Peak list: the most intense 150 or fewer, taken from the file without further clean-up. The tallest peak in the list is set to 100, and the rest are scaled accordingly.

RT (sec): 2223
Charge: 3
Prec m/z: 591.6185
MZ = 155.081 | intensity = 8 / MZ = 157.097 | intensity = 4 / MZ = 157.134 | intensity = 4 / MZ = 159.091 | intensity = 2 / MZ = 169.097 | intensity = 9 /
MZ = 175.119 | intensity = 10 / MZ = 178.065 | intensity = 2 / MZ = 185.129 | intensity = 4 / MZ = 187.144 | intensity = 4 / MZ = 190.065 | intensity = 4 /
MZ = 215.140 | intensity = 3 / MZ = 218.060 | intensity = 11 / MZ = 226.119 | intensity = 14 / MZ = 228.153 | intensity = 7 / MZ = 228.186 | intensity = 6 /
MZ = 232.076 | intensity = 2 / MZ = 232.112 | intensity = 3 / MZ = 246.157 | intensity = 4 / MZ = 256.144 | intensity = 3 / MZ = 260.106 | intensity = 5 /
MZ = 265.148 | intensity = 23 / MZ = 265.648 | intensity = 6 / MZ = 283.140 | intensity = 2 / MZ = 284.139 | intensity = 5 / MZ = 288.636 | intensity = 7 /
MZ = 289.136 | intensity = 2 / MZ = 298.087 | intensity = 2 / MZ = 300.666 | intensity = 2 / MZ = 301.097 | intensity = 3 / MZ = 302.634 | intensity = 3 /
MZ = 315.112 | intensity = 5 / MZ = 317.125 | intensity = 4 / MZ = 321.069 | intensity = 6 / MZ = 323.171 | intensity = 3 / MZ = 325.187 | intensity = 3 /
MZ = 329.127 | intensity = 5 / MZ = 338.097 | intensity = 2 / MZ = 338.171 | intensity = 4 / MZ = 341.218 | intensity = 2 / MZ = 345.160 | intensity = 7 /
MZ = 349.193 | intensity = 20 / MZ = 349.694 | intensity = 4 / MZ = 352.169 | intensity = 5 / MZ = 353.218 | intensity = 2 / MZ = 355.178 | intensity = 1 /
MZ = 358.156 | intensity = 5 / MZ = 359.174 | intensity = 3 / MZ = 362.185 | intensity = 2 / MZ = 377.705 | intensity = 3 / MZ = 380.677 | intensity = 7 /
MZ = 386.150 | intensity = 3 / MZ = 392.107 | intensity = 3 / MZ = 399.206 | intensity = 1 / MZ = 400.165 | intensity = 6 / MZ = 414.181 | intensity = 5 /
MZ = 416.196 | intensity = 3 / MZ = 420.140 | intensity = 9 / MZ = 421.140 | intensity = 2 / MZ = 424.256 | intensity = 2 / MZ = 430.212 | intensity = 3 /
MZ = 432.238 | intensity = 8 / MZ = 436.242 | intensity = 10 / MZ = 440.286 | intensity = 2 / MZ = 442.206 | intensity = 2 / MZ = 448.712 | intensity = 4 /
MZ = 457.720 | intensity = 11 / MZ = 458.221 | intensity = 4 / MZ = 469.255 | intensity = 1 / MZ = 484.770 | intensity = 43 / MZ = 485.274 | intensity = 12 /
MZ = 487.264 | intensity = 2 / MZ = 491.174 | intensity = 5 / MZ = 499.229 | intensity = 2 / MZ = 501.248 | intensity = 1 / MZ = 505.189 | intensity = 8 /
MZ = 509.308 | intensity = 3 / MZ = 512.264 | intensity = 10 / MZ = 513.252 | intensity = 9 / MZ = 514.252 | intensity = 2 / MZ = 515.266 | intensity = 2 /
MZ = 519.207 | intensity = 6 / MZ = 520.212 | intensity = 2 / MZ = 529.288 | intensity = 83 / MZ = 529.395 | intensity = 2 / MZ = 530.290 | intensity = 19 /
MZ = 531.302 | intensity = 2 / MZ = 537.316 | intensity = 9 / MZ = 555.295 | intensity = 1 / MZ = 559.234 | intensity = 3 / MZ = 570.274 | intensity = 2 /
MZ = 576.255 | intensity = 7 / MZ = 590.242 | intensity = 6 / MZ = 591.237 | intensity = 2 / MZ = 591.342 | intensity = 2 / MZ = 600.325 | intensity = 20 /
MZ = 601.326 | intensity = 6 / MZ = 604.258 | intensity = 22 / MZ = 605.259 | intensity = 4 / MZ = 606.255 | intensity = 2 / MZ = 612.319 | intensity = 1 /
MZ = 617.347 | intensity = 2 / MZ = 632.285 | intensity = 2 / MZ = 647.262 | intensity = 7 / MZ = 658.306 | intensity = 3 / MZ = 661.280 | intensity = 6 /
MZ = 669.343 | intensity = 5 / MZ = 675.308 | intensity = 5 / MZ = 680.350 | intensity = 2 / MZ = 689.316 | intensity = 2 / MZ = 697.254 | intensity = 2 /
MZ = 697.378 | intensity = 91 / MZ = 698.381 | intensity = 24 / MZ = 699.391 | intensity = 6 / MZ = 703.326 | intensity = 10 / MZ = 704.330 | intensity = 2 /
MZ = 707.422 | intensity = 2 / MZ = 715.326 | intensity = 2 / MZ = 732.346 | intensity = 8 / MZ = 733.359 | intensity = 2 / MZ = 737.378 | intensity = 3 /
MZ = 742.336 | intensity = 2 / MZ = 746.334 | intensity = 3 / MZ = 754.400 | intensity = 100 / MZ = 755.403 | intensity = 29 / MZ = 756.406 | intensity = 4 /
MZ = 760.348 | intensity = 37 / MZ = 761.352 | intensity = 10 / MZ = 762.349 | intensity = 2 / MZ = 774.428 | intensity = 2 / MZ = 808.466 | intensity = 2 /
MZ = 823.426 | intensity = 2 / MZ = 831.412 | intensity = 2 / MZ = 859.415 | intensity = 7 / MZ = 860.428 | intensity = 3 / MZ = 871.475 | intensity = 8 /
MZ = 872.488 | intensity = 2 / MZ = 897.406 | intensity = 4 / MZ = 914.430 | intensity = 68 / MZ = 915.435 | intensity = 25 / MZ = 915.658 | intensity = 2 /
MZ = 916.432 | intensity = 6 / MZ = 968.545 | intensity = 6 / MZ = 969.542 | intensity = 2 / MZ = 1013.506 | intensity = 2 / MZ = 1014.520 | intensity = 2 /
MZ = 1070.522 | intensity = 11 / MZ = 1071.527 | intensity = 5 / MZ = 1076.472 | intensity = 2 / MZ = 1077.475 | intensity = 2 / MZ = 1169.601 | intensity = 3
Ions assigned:
  175.12 y1
  246.16 y2
  432.24 y3
  529.29 y4
  265.15 y4^2
  600.33 y5
  300.67 y5^2
  697.38 y6
  349.19 y6^2
  754.40 y7
  377.71 y7^2
  914.43 y8
  457.72 y8^2
  1013.51 y9
  1070.52 y10
  1169.60 y11
  185.13 b2
  345.16 b3
  505.19 b4
  604.26 b5
  703.33 b6
  760.35 b7
  859.42 b8
  1076.47 b10
  512.26 y4-NH3
  680.35 y6-NH3
  737.38 y7-NH3
  897.41 y8-NH3
  742.34 b7-H2O
  157.13 a2
  155.08 internal-GP
  157.10 internal-VG
  169.10 internal-PA
  190.07 internal-C[Carbamidomethyl]G-CO
  218.06 internal-C[Carbamidomethyl]G
  226.12 internal-GPA
  232.08 internal-AC[Carbamidomethyl]
  232.11 internal-C[Carbamidomethyl]V-CO
  256.14 internal-PW-CO
  260.11 internal-C[Carbamidomethyl]V
  284.14 internal-PW
  315.11 internal-C[Carbamidomethyl]GP
  321.07 internal-C[Carbamidomethyl]C[Carbamidomethyl]
  323.17 internal-GPAP
  355.18 internal-APW
  359.17 internal-C[Carbamidomethyl]VV
  386.15 internal-C[Carbamidomethyl]GPA
  392.11 internal-AC[Carbamidomethyl]C[Carbamidomethyl]
  414.18 internal-VC[Carbamidomethyl]GP
  416.20 internal-C[Carbamidomethyl]VVG
  420.14 internal-C[Carbamidomethyl]C[Carbamidomethyl]V
  491.17 internal-AC[Carbamidomethyl]C[Carbamidomethyl]V
  519.21 internal-C[Carbamidomethyl]C[Carbamidomethyl]VV
  159.09 immonium W
  265.65 y4^2 iso1
  349.69 y6^2 iso1
  421.14 internal-C[Carbamidomethyl]C[Carbamidomethyl]V iso1
  458.22 y8^2 iso1
  520.21 internal-C[Carbamidomethyl]C[Carbamidomethyl]VV iso1
  530.29 y4 iso1
  601.33 y5 iso1
  605.26 b5 iso1
  698.38 y6 iso1
  699.39 y6 iso2
  704.33 b6 iso1
  755.40 y7 iso1
  756.41 y7 iso2
  761.35 b7 iso1
  762.35 b7 iso2
  915.44 y8 iso1
  916.43 y8 iso2
  1071.53 y10 iso1
  1077.48 b10 iso1
Putative IDs:
1. LAC[Carbamidomethyl]C[Carbamidomethyl]VVGVC[Carbamidomethyl]GPAPWAR (99%)
Mods: carbamidomethylation on C3, carbamidomethylation on C4 and carbamidomethylation on C9
Elemental formula: C76H121N23O20S3
Monoisotopic mass: 1771.8320 Da
Error: +0.9 ppm
Bond coverage: 14 of 15
Protein: Superoxide dismutase [Cu-Zn] (SOD3, A0A9L0SUY6)
Protein positions: 261-276
Species: Equus caballus
Measured neutral mass: 1771.834 Da
Residues the ladder does not order: L1-A2

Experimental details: The sample under study is from Equus caballus. Conditions of this sample: material: seminal plasma. The peptides come from proteins digested with trypsin. Instrument = Q Exactive HF; fragmentation = HCD.